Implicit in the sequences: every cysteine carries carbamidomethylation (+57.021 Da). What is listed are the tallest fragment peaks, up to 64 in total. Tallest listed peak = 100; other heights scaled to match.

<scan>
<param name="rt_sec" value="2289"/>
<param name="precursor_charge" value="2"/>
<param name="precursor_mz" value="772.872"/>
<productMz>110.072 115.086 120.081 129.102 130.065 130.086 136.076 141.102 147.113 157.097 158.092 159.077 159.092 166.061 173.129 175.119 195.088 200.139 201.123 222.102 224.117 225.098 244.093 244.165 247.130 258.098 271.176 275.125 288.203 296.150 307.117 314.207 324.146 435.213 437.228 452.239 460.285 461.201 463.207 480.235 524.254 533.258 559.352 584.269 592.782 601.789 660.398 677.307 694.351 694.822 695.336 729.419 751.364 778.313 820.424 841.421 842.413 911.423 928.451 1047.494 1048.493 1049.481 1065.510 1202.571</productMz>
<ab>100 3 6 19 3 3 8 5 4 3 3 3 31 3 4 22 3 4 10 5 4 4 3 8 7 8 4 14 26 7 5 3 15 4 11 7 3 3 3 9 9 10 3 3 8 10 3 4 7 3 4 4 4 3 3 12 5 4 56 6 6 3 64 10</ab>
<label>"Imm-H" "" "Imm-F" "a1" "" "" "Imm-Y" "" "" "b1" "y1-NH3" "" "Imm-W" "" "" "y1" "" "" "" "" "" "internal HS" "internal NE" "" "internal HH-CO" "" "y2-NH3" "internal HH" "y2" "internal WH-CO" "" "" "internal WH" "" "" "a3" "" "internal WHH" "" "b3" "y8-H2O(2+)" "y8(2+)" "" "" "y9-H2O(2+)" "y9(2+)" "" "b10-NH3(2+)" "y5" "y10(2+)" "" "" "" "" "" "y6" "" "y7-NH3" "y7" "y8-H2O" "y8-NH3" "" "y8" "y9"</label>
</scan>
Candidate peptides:
- [Carbamyl]-IWHHSFYNELR (99%)
Molecular formula: C72H97N21O18
Theoretical neutral mass: 1543.7320 Da
Share of listed intensity explained: 79%
Bond coverage: 8 of 10
Observed mass: 1543.729 Da

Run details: Organism(s): Homo sapiens. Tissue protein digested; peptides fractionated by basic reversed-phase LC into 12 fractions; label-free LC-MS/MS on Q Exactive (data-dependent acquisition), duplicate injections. Experimental condition: material: lung tissue; clinical group: lung squamous cell carcinoma tumor; method: label-free LC-MS/MS, Q Exactive, basic reversed-phase fractionation; fraction: bRPLC fraction 06. The digesting enzyme was trypsin. Frag. method: HCD.